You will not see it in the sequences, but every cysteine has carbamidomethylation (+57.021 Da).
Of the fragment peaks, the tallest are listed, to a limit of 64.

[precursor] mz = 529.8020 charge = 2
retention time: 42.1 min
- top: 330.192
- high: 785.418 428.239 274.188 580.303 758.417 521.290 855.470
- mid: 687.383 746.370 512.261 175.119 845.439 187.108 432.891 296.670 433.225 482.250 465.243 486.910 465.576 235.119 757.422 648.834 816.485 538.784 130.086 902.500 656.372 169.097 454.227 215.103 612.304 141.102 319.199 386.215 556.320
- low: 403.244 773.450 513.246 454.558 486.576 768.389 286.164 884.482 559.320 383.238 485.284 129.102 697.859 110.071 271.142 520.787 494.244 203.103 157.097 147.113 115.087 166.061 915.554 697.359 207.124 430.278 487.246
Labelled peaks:
| m/z | ion |
|---|---|
| 175.119 | y1 +R |
| 274.188 | y2 +V |
| 773.450 | y7 |
| 902.500 | y8 +E |
| 656.372 | b6 |
| 785.418 | b7 +E |
| 884.482 | b8 +V |
| 768.389 | b7-NH3 |
| 757.422 | a7 |
| 520.787 | precursor-H2O^2 |
| 521.290 | precursor-NH3^2 |
Leading candidate: REVSIAEVR
Confidence in the match: 0.98
Competing matches: none
Mods: none | Elemental formula: C44H79N15O15 | Bond coverage: 5 of 8 | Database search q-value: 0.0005 | Order taken from the database: V3-A6
Likely interfering peptide: TTPAGAEALAR, 2+, precursor 529.29. Ions: b2 203.103, y4 430.278, y5 559.320, y7 687.383, y8 758.417, y9 855.470

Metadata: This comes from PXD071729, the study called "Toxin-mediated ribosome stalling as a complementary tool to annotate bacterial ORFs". Organism: Mycobacterium tuberculosis H37Rv. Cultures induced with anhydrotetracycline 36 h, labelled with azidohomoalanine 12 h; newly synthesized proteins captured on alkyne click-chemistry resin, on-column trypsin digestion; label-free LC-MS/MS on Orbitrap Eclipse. Digestion was done with trypsin. Spectrometer: Orbitrap Eclipse.